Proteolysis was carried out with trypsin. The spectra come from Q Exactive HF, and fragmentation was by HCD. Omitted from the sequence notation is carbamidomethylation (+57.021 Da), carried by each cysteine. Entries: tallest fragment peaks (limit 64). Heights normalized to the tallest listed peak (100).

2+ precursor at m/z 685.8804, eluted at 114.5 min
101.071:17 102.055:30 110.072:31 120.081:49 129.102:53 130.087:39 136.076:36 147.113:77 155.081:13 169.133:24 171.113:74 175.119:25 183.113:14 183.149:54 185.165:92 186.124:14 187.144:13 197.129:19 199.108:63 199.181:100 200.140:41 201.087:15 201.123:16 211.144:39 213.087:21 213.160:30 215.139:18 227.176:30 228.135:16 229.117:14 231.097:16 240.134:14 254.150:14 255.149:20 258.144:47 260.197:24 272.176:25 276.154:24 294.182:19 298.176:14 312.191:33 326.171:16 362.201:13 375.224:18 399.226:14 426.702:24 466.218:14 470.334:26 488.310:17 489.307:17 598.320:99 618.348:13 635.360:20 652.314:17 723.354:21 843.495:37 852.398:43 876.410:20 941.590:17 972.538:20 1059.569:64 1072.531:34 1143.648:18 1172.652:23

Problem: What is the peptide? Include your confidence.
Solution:
1. TPLSEGVAQLVEK [99%]

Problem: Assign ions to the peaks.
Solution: y(1) = 147.11, y(2) = 276.15, y(3) = 375.22, y(4) = 488.31, y(8) = 843.50, y(9) = 972.54, y(10) = 1059.57, y(11) = 1172.65, y(12)²⁺ = 635.36, b(2) = 199.11, b(3) = 312.19, b(4) = 399.23, y(1)-H2O = 129.10, y(1)-NH3 = 130.09, y(2)-H2O = 258.14, b(3)-H2O = 294.18, a(2) = 171.11, internal GVA = 228.14, internal PLS = 298.18, immonium Q = 101.07, immonium E = 102.06

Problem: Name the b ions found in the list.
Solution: b2, b3 and b4.

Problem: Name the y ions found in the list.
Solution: y1, y2, y3, y4, y8, y9, y10, y11 and y12.

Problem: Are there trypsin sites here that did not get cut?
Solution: There are none.